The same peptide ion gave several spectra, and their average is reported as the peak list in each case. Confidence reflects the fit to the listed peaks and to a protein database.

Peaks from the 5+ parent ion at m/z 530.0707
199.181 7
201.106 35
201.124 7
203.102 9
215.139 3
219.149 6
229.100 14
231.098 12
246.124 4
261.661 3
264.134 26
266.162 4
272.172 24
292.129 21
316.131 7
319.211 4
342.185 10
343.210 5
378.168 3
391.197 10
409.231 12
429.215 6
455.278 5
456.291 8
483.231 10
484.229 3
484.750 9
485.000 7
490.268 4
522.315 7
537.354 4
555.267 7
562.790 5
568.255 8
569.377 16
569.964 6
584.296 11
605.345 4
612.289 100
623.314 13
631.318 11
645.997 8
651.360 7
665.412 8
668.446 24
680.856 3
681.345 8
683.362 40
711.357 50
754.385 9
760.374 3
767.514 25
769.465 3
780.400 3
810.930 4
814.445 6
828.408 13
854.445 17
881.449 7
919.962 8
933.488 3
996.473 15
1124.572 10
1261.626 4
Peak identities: [(272.172, "y2"), (409.231, "y3"), (522.315, "y4"), (261.661, "y4²⁺"), (651.360, "y5"), (780.400, "y6"), (881.449, "y7"), (996.473, "y8"), (1124.572, "y9"), (562.790, "y9²⁺"), (1261.626, "y10"), (631.318, "y10²⁺"), (680.856, "y11²⁺"), (754.385, "y12²⁺"), (810.930, "y13²⁺"), (854.445, "y14²⁺"), (569.964, "y14³⁺"), (919.962, "y15²⁺"), (645.997, "y16³⁺"), (555.267, "b4"), (612.289, "b5"), (711.357, "b6"), (584.296, "a5"), (683.362, "a6"), (201.106, "int(PM-CO)"), (201.124, "int(SL)"), (203.102, "int(TE-CO)"), (229.100, "int(PM)"), (231.098, "int(TE)"), (266.162, "int(HK)"), (316.131, "int(PMS)"), (429.215, "int(PMSL)")]
Peptide call: Q[Gln->pyro-Glu]RTWGVPMSLFVHKDTEELHPR
Match confidence: confident
Chemical formula: C119H180N34O33S | Theoretical neutral mass: 2645.3173 Da | Share of listed intensity explained: 62% | Species: Escherichia coli | Order not shown by the fragments: Q1-W4, P21-R22

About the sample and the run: The origin of the sample is Escherichia coli. Fragmentation = HCD.